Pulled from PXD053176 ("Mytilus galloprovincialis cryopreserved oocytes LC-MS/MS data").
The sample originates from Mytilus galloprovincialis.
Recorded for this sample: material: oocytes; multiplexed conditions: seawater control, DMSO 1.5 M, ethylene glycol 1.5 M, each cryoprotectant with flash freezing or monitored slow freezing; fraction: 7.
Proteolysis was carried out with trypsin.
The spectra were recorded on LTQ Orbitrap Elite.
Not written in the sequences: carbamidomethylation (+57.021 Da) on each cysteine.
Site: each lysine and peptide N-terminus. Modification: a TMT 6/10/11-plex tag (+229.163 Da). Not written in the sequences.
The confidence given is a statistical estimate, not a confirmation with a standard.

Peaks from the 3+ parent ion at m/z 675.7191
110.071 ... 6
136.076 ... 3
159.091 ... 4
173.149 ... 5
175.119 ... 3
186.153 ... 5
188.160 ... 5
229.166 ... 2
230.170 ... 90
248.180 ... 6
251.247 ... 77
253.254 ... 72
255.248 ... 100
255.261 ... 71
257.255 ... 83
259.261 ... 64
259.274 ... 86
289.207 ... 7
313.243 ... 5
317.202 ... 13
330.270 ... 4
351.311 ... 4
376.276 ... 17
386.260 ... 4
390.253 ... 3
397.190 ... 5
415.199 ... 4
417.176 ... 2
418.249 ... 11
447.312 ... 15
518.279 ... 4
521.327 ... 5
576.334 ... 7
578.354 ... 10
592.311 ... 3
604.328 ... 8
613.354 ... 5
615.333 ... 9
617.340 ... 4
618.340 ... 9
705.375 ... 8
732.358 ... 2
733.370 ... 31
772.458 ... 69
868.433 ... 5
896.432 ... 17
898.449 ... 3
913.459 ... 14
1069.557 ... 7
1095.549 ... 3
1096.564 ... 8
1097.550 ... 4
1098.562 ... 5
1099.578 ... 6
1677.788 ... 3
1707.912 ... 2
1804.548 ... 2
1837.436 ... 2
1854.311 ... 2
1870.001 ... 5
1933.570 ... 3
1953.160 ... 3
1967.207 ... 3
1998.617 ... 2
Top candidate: STWEYKPPMAK - confident
PTMs: only the fixed ones
Molecular formula: C86[13C]12H152N17[15N]3O23S
Monoisotopic mass: 2024.1374 Da
Error: -0.9 ppm
Matched intensity: 32%
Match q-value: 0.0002
Neutral mass: 2024.135 Da
Order taken from the database: none
Peak annotations:
- 230.170: whole tag
- 772.458: y(5)
- 733.370: b(4)
- 376.276: y(1)
- 896.432: b(5)
- 447.312: y(2)
- 317.202: b(1)
- 418.249: b(2)
- 578.354: y(3)
- 618.340: b(6)-H2O 2+
- 705.375: a(4)
- 604.328: b(3)
- 576.334: a(3)
- 289.207: a(1)
- 868.433: a(5)
- 397.190: internal PPMA
- 159.091: immonium W
- 390.253: a(2)
- 136.076: immonium Y
- 417.176: internal TWE